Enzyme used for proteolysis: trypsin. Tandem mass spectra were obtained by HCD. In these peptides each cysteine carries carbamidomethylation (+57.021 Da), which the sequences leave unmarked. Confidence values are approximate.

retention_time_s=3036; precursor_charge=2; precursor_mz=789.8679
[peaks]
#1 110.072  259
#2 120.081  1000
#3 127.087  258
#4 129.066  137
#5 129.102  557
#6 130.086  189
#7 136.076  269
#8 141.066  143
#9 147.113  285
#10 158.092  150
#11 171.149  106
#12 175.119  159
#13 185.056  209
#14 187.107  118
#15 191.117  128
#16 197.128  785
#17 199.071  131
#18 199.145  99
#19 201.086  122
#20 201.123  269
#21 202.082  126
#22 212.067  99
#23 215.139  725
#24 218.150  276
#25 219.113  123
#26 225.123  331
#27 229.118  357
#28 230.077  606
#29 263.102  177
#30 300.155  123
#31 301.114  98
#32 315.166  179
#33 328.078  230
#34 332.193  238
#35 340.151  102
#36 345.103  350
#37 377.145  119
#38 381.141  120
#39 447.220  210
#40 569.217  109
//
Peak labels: 147.113: y1, 218.150: y2, 332.193: y3, 447.220: y4, 129.102: y1-H2O, 130.086: y1-NH3, 201.123: y2-NH3, 315.166: y3-NH3, 225.123: b2-H2O, 340.151: b3-H2O, 569.217: b5-H2O, 215.139: a2, 300.155: int VEA, 301.114: int DNA, 345.103: int DND, 377.145: int FDN, 120.081: immonium F
Likeliest peptide: ELDNDVVEAFDNAK
Chance of being right: 90%
Next best: nothing close
Molecular formula: C67H103N17O27
Monoisotopic mass: 1577.7209 Da
Precursor mass error: +0.2 ppm
Cleavages seen: 4 of 13
Residues whose order the peaks leave open: E1-F10